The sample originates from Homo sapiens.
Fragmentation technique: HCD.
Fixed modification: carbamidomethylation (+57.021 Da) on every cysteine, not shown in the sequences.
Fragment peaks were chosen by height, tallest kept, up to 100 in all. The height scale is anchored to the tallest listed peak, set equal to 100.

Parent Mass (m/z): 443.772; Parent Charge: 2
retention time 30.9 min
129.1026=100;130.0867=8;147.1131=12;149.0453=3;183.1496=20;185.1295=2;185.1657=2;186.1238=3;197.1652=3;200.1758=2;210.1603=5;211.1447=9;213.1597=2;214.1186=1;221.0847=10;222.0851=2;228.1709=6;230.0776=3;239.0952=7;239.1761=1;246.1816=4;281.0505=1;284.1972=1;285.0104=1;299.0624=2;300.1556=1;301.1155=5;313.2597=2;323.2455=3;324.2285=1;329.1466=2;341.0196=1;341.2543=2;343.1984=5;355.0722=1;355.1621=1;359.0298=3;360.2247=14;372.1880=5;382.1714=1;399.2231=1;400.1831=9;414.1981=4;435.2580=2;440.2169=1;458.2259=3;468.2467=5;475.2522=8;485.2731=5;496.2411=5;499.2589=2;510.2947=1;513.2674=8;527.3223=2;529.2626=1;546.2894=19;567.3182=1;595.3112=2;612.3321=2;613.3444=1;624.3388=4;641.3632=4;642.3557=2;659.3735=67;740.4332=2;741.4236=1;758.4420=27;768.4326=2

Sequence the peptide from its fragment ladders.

The neutral mass calculated from the precursor m/z 443.772 and charge 2+ is 885.529 Da.

y series | from C-terminus | start H2O + H+ (19.018):
y1 147.1131: +128.0953 = K
y2 246.1816: +99.0685 = V
y3 360.2247: +114.0431 = N
y4 475.2522: +115.0275 = D
y5 546.2894: +71.0372 = A
y6 659.3735: +113.0841 = L/I
y7 758.4420: +99.0685 = V
MH+ minus the last y ion: 128.09 = K

b series, N-terminal residue first, counted from a proton (1.007):
b2 228.1709: +227.1636 = a gap consistent with K + V
b3 341.2543: +113.0834 = L/I
b ion 527.3223: +186.0680 = a gap consistent with W, or A + D, or E + G
b ion 641.3632: +114.0409 = N
b ion 740.4332: +99.0700 = V
Step from the final b ion to the whole peptide (MH+ - H2O): 128.09 = K

Record: peptide KVIADNVK, matched; mass 885.528 Da, calculated. The steps do not tell L from I, so the letters chosen there are not shown by the ladders.

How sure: 0.99
Peak identities:
129.1026: y1-H2O
130.0867: y1-NH3
147.1131: y1
185.1295: int(IA)
185.1657: int(VI-CO)
186.1238: int(NV-CO)
200.1758: a2
210.1603: b2-H2O
211.1447: b2-NH3
213.1597: int(VI)
214.1186: int(NV)
228.1709: b2
230.0776: int(DN)
246.1816: y2
284.1972: int(VIA)
300.1556: int(IAD)
301.1155: int(ADN)
313.2597: a3
323.2455: b3-H2O
324.2285: b3-NH3
329.1466: int(DNV)
341.2543: b3
343.1984: y3-NH3
360.2247: y3
399.2231: int(VIAD)
400.1831: int(ADNV)
414.1981: int(IADN)
435.2580: precursor-NH3^2
458.2259: y4-NH3
475.2522: y4
510.2947: b5-NH3
527.3223: b5
529.2626: y5-NH3
546.2894: y5
624.3388: b6-NH3
641.3632: b6
659.3735: y6
740.4332: b7
758.4420: y7